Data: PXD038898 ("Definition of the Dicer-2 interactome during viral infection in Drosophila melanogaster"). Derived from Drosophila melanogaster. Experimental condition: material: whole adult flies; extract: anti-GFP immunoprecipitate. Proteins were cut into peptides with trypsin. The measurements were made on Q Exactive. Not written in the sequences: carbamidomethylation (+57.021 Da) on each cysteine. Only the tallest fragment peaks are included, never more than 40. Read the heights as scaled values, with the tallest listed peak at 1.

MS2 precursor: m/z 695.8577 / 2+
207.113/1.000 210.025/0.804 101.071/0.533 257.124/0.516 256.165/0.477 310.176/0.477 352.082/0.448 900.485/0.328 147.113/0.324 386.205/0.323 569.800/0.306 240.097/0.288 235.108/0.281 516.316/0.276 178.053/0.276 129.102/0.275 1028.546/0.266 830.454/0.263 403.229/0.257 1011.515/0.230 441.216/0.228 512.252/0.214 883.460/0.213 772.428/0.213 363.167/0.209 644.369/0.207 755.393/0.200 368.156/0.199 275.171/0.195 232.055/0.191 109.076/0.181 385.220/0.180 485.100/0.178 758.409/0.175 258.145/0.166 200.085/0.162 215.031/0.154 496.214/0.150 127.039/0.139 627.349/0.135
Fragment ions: 147.113: y1, 275.171: y2, 403.229: y3, 516.316: y4, 644.369: y5, 772.428: y6, 900.485: y7, 1028.546: y8, 235.108: b2, 363.167: b3, 129.102: y1-H2O, 258.145: y2-NH3, 385.220: y3-H2O, 386.205: y3-NH3, 627.349: y5-NH3, 755.393: y6-NH3, 883.460: y7-NH3, 1011.515: y8-NH3, 207.113: a2, 257.124: internal-QQ, 101.071: imm Q
Proposed peptide: SFQQQQQIQQK
Certainty: 99%
Modified residues: none
Explained intensity: 54%
Backbone bonds with an ion: 9 of 10
Measured neutral mass: 1389.701 Da
Order not fixed by the main ion series: S1-F2